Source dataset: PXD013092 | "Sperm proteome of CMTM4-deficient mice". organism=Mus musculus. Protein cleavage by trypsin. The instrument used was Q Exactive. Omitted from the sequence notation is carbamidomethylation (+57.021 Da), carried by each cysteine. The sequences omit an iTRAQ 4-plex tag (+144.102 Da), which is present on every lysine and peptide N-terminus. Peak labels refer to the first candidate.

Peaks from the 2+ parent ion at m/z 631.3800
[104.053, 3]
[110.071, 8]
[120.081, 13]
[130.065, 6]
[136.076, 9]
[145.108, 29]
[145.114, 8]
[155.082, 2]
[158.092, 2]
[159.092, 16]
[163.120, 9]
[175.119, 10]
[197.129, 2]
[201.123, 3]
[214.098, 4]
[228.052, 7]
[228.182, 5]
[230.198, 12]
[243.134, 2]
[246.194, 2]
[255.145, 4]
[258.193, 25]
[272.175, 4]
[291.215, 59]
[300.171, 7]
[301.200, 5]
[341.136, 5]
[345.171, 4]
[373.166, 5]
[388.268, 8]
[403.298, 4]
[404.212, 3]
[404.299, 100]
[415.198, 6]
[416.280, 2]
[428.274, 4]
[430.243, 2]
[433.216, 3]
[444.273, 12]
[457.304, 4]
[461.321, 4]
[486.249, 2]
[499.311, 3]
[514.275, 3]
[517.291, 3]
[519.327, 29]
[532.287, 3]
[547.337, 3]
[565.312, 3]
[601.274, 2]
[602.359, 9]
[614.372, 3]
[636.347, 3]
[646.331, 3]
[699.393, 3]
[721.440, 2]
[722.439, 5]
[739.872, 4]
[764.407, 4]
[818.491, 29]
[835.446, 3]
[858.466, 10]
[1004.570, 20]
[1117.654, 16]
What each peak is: y1 at 291.215 | y2 at 404.299 | y3 at 519.327 | y5 at 818.491 | y6 at 1004.570 | b1 at 258.193 | b2 at 444.273 | b5 at 858.466 | a1 at 230.198 | a2 at 416.280 | a3 at 602.359 | int. WL-CO at 272.175 | int. WL at 300.171 | int. WW-CO at 345.171 | int. WW at 373.166 | int. WLD at 415.198 | int. WWL at 486.249 | int. WWLD at 601.274 | imm. W at 159.092 | whole tag at 145.108
Assignment: LWWLDLK (90%)
Chemical formula: C58[13C]6H96N12[15N]2O12
Calculated monoisotopic mass: 1260.7474 Da
Intensity explained: 65%
Bond coverage: 5 of 6
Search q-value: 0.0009
From protein: Hemopexin (Hpx, Q91X72)
Neutral mass: 1260.745 Da
Residues the ladder does not order: W3-L4